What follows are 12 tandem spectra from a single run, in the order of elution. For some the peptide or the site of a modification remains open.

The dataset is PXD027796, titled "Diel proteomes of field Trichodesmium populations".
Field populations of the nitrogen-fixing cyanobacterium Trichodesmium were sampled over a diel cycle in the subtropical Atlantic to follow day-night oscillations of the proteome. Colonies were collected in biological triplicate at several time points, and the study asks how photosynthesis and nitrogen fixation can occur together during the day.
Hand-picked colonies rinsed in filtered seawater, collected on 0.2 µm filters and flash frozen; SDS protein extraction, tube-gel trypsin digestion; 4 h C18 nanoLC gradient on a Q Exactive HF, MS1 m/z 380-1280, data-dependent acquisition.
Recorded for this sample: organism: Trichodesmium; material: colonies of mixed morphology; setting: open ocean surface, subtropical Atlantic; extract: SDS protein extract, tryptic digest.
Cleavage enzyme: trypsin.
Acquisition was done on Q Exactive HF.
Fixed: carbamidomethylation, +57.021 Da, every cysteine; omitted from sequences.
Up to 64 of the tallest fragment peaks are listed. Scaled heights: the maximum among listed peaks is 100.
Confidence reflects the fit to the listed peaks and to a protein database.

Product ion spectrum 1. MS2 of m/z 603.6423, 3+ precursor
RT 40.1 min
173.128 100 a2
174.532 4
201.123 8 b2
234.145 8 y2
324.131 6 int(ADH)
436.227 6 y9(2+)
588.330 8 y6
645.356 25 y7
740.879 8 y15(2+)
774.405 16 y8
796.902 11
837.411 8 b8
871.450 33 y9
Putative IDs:
  SLQADHGKTPEGPGTVSK, 90%
Modifications: none

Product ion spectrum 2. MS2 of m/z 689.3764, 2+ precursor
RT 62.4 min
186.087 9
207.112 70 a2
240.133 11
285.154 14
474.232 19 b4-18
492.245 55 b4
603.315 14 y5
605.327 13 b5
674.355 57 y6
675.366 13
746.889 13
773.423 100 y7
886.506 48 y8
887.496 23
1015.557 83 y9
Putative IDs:
  SFKELVAERNGK, 90%
Modifications: none

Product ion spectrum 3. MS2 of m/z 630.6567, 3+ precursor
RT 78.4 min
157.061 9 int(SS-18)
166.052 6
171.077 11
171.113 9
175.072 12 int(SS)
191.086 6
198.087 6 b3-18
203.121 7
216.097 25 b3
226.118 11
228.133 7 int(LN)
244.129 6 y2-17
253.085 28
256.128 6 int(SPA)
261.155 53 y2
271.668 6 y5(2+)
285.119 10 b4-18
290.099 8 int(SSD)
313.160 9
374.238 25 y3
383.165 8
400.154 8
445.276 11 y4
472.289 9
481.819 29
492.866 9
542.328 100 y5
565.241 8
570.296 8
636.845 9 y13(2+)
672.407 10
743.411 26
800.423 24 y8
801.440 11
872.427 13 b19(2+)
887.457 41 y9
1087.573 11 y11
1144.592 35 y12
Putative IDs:
  GASSSDLKGSLSGNSPALNK, 99%
Modifications: none

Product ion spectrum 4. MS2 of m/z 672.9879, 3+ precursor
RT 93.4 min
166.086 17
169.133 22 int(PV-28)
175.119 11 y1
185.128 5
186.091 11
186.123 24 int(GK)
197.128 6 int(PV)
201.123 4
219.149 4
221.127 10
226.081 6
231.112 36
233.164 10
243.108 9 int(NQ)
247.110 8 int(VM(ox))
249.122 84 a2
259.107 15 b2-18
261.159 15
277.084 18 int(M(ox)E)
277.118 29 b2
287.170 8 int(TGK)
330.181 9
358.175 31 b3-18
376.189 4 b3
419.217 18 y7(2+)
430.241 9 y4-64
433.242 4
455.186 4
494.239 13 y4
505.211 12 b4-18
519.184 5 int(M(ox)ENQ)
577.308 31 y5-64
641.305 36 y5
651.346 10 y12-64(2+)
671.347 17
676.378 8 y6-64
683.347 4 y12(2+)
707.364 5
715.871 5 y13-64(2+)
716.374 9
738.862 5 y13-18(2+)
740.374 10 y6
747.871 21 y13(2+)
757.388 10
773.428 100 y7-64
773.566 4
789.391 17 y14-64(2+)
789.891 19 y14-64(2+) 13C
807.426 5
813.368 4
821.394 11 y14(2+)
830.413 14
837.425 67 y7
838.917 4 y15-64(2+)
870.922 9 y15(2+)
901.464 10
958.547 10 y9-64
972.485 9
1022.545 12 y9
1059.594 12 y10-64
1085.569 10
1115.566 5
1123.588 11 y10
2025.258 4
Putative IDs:
  EFVM(ox)ENQTGKPVFTAM(ox)R, 99%
Modifications: oxidation on M4 and oxidation on M16

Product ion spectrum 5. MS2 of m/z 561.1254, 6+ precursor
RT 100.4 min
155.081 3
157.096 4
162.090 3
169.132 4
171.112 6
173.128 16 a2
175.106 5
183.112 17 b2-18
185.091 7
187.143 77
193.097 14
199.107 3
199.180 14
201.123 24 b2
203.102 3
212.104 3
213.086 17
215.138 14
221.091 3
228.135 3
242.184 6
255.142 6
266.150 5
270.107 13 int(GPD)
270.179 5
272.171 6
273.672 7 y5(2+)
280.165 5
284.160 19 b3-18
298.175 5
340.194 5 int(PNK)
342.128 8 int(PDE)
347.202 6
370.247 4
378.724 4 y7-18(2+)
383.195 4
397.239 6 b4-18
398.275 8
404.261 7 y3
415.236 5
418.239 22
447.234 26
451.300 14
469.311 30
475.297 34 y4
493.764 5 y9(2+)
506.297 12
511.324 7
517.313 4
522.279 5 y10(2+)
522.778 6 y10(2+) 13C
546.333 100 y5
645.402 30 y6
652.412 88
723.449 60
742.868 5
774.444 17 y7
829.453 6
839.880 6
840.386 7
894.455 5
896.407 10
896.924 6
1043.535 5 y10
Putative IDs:
  VTTIIGYGSPNKADTHDVHGAALGPDEVAATRK, 45%
  VTTLIGYGSPNKADTHDVHGAALGPDEVAATRK, 45%

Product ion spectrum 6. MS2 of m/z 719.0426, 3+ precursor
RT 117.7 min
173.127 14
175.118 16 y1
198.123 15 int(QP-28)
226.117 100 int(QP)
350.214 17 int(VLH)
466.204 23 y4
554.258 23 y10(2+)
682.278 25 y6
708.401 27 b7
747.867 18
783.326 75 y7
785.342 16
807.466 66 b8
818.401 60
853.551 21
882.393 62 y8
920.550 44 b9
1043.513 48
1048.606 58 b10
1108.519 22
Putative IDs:
  ASVTVLHVIQPQVTSEGM(ox)SR, 90%
Modifications: oxidation on M18

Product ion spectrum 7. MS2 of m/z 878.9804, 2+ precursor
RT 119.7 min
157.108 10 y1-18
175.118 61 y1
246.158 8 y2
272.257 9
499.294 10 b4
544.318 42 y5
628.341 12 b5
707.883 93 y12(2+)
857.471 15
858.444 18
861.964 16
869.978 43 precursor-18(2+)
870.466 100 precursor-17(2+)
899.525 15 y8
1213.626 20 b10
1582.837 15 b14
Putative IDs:
  KVDRETELIENLAAR, 99%
Modifications: none

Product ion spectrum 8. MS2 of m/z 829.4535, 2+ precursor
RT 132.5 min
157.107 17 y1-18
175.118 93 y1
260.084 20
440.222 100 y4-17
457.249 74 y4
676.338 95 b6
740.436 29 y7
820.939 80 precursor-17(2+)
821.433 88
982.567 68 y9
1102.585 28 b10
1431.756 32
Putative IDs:
  RAYGIDEIALVPGQR, 90%
Modifications: none

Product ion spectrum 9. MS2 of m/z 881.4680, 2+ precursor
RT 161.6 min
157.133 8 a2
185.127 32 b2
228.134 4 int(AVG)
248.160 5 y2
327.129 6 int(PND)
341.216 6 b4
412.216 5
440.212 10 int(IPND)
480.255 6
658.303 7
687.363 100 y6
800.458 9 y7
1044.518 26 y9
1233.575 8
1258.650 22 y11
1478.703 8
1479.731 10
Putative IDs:
  LAVGYTLDEIPNDITK, 90%
Modifications: none

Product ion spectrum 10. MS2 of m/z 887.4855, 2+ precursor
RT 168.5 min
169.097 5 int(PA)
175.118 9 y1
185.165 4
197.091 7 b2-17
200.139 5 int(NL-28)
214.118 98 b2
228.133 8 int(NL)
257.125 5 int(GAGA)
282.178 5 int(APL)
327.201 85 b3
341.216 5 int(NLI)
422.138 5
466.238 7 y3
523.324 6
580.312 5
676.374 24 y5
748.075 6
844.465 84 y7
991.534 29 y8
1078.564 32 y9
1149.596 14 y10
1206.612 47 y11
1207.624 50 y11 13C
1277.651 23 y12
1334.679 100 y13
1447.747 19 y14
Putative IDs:
  VNLIGAGASFPAPLYQR, 99%
Modifications: none

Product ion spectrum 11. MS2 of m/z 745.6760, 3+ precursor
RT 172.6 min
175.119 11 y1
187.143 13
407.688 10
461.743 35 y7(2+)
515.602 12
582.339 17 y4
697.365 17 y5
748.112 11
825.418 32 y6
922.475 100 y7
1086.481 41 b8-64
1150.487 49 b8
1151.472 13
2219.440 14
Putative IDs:
  LM(ox)RYEYYDYPQDFIFR, 90%
Modifications: oxidation on M2

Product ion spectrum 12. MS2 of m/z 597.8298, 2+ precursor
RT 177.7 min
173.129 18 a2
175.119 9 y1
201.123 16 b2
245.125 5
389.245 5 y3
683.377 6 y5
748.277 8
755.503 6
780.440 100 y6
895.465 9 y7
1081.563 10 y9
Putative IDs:
  ISVDPFFLTR, 99%
Modifications: none